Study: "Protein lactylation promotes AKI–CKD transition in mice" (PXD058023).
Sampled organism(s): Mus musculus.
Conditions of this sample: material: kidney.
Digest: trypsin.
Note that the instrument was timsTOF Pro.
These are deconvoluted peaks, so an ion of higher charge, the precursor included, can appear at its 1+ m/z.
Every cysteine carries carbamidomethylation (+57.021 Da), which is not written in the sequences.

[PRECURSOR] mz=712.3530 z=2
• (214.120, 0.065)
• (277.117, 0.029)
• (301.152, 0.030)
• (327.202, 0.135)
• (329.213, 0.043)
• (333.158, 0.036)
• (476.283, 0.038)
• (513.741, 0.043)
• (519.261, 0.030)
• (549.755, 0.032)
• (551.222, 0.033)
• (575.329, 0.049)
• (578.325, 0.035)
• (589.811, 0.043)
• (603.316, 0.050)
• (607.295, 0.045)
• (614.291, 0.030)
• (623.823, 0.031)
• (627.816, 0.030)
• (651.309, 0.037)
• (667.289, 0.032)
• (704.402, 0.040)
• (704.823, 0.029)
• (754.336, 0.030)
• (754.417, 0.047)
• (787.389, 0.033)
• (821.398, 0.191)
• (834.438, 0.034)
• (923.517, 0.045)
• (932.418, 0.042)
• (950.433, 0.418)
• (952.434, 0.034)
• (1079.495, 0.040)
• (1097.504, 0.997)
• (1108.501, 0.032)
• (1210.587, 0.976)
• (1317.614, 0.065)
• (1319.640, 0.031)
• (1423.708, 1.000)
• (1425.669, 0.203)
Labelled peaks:
821.398  y6
950.433  y7
1097.504  y8
1210.587  y9
214.120  b2
327.202  b3
603.316  b5
932.418  y7-H2O
1079.495  y8-H2O
1423.708  parent
277.117  internal FE
ID: NVIFEDEEK(hib)SK (30%) or NVIFEDEEKSK(hib) (10%)
Too few site-determining ions to place the modification firmly.
Observed mass: 1422.691 Da